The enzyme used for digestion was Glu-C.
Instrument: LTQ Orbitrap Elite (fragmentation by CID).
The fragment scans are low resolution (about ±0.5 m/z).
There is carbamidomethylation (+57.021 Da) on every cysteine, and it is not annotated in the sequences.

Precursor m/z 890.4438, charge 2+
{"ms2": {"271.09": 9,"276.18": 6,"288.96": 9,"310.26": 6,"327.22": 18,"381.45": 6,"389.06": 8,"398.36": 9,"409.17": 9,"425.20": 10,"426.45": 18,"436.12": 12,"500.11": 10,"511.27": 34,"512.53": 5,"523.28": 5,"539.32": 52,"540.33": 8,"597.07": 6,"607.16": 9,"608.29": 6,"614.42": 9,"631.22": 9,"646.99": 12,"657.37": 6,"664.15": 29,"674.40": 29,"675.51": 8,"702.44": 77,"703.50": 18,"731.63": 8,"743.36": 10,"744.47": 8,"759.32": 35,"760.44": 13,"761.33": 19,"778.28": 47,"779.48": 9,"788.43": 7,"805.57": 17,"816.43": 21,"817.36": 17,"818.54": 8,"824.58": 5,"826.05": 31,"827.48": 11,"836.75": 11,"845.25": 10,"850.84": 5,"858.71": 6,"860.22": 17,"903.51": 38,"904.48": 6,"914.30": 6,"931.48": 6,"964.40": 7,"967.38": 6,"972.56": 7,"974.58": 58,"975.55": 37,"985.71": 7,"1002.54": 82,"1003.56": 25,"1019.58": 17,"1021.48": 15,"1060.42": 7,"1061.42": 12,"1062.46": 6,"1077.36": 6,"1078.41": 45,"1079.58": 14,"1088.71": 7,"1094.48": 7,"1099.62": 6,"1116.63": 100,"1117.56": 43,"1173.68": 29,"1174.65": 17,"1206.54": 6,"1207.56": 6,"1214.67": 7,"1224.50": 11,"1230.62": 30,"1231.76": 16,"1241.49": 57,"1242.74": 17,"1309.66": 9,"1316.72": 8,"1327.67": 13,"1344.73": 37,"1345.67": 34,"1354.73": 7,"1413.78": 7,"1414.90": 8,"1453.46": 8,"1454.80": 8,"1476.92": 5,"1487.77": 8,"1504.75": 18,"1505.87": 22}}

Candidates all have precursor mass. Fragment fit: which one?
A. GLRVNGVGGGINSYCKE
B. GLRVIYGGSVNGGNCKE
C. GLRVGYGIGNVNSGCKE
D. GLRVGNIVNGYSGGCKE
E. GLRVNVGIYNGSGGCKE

GLRVIYGGSVNGGNCKE, choice B.

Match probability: 99%
Peak labels: 1116.63 [b11], 1002.54 [b10], 702.44 [b6], 1241.49 [y12], 539.32 [b5], 778.28 [y7], 1078.41 [y11], 1117.56 [b11 isotope], 903.51 [b9], 1344.73 [b14], 759.32 [b7], 511.27 [y10²⁺], 1345.67 [b14 isotope], 1230.62 [b13], 674.40 [a6], 664.15 [y6], 1173.68 [b12], 1003.56 [b10 isotope], 1505.87 [b15 isotope], 816.43 [b8], 761.33 [y7-NH3], 1504.75 [b15], 703.50 [b6 isotope], 327.22 [b3], 1174.65 [b12 isotope], 805.57 [y15²⁺], 1231.76 [b13 isotope], 1021.48 [y10], 1079.58 [y11 isotope], 1327.67 [b14-NH3], 760.44 [b7 isotope], 1061.42 [y11-NH3], 436.12 [y3], 1224.50 [y12-NH3], 409.17 [b4-NH3], 607.16 [y5], 540.33 [b5 isotope], 1316.72 [a14], 1487.77 [b15-NH3], 964.40 [y9], 1060.42 [y11-H2O], 788.43 [a8], 276.18 [y2], 1099.62 [b11-NH3], 310.26 [b3-NH3], 904.48 [b9 isotope], 1062.46 [y11-NH3 isotope]